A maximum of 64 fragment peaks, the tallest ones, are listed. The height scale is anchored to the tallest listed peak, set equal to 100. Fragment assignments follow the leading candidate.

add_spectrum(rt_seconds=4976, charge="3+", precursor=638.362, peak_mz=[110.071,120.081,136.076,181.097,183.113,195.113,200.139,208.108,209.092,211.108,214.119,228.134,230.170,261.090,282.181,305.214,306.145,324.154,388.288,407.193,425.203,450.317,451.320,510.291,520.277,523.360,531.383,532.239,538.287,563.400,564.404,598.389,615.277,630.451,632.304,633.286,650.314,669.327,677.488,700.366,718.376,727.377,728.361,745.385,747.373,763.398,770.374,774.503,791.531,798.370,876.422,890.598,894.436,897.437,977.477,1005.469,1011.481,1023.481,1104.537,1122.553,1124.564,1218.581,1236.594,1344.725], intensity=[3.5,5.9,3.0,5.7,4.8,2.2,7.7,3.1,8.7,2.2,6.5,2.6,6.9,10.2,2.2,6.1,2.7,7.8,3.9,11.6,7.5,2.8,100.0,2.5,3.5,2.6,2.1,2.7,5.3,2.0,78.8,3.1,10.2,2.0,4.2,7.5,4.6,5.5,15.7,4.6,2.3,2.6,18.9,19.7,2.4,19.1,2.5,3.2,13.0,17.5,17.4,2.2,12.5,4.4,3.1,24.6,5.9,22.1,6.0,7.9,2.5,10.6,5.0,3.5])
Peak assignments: 451.32 y1 +K(tmtpro) | 564.40 y2 +L | 677.49 y3 +L | 791.53 y4 +N | 890.60 y5 +V | 650.31 b6 | 763.40 b7 +I | 894.44 b8 +M | 1023.48 b9 +E | 1122.55 b10 +V | 1236.59 b11 +N | 774.50 y4-NH3 | 208.11 b2-H2O | 209.09 b2-NH3 | 306.15 b3-NH3 | 532.24 b5-NH3 | 632.30 b6-H2O | 633.29 b6-NH3 | 745.39 b7-H2O | 876.42 b8-H2O | 1005.47 b9-H2O | 1104.54 b10-H2O | 1218.58 b11-H2O | 195.11 PP internal | 200.14 NL-CO internal | 214.12 VN internal | 228.13 NL internal | 261.09 ME internal | 324.15 PPE internal | 425.20 PPET internal | 538.29 PPETI internal | 669.33 PPETIM internal | 305.21 whole tag
Top hit: QPPPETIMEVNLLK(tmtpro)
Certainty: firm
Mods: a TMTpro tag on K14
Elemental formula: C80[13C]7H146N18[15N]2O25S
Calculated mass: 1912.0664 Da
Explained intensity: 75%
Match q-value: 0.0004
Protein match: Disks large homolog 3 (Dlg3, Q62936)
Organism: Rattus norvegicus
Observed mass: 1912.064 Da
Order taken from the database: Q1-T6

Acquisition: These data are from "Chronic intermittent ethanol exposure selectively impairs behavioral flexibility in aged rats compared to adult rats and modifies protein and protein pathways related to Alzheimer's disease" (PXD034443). Organism of origin: Rattus norvegicus. Experimental condition: material: hippocampus; time: young adult (8 weeks old at start); tmt mix: ethanol gavage and water gavage rats; fraction: 21. Peptides were produced with trypsin as the protease. Acquisition instrument: Q Exactive HF.